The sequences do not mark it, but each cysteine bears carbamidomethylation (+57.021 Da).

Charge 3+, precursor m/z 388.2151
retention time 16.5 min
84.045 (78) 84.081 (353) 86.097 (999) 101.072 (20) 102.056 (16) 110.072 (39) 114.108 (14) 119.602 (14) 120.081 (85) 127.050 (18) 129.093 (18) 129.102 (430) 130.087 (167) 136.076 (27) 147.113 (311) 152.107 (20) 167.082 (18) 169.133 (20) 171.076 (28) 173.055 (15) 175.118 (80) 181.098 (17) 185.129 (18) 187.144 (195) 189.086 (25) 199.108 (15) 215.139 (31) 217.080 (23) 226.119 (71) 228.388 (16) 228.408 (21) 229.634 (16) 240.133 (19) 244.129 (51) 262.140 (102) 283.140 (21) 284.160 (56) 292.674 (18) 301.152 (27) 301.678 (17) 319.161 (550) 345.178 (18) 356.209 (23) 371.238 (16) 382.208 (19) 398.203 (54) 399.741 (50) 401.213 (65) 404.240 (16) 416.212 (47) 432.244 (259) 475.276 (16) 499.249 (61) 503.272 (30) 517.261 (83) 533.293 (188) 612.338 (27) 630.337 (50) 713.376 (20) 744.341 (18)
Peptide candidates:
1. TDKATLTIGDK (99%)
PTMs: none
Elemental formula: C49H87N13O19
Calculated monoisotopic mass: 1161.6241 Da
Matched intensity: 80%
Backbone bonds with an ion: 9 of 10
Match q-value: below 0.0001
From protein: Citrate synthase (CCNA_01983, A0A0H3C985)
Protein positions: 2-12
Organism: Caulobacter vibrioides
Peak labels:
147.113,y1
262.140,y2
319.161,y3
432.244,y4
533.293,y5
217.080,b2
345.178,b3
416.212,b4
517.261,b5
630.337,b6
129.102,y1-H2O
130.087,y1-NH3
244.129,y2-H2O
301.152,y3-H2O
398.203,b4-H2O
499.249,b5-H2O
612.338,b6-H2O
713.376,b7-H2O
189.086,a2
382.208,precursor-H2O^3
173.055,internal GD
187.144,internal TL-CO
215.139,internal TL
84.081,imm K-NH3
86.097,imm L/I

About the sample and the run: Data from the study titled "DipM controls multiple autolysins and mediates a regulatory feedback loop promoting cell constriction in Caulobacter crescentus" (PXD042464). The biological source of the sample is Caulobacter vibrioides. Experimental condition: strain: NA1000 derivative; material: cells; extract: anti-FLAG co-immunoprecipitation after formaldehyde crosslinking. The protease here was trypsin. Measured on Q Exactive Plus (HCD).